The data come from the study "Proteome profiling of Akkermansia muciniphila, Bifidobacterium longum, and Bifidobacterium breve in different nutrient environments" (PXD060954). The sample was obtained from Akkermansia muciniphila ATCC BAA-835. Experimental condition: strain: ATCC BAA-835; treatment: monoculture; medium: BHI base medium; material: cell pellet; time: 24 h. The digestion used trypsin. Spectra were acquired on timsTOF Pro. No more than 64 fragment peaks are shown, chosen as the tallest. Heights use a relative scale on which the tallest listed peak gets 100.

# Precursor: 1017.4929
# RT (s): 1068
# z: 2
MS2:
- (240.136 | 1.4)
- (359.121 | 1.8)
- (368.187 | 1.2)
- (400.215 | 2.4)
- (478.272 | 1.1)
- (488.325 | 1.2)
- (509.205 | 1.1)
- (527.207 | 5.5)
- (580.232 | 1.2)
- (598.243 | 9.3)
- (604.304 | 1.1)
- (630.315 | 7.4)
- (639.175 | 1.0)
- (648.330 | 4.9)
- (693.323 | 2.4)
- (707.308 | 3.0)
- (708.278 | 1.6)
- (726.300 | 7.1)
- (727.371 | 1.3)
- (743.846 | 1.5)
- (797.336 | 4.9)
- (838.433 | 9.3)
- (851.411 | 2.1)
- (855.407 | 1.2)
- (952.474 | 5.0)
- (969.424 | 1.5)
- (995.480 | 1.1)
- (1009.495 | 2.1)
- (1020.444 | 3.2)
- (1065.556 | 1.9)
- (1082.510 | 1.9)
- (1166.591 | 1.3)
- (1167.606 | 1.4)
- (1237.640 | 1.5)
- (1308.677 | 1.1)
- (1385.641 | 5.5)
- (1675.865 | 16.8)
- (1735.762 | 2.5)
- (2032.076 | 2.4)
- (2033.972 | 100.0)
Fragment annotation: prec 2033.972; y16 1675.865; b7 598.243; y16++ 838.433; b8 726.300; b6 527.207; y8 952.474; b9 797.336; y9 1065.556; b12 1082.510; b4 359.121; b11 969.424; y11 1237.640; y10 1166.591; b7-H2O 580.232; y12 1308.677
Proposed sequence: DGADPAAQAATLTTM[+15.9949]DTVLR
Chance of being right: 0.90
Alternative assignments: none found
Error: -1.1 ppm
Share of listed intensity explained: 76%
Backbone bonds with an ion: 8 of 19
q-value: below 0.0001
Protein match: Valine--tRNA ligase (valS, B2UMS7)
Order not fixed by the main ion series: D1-D4, P5-A6, T13-R20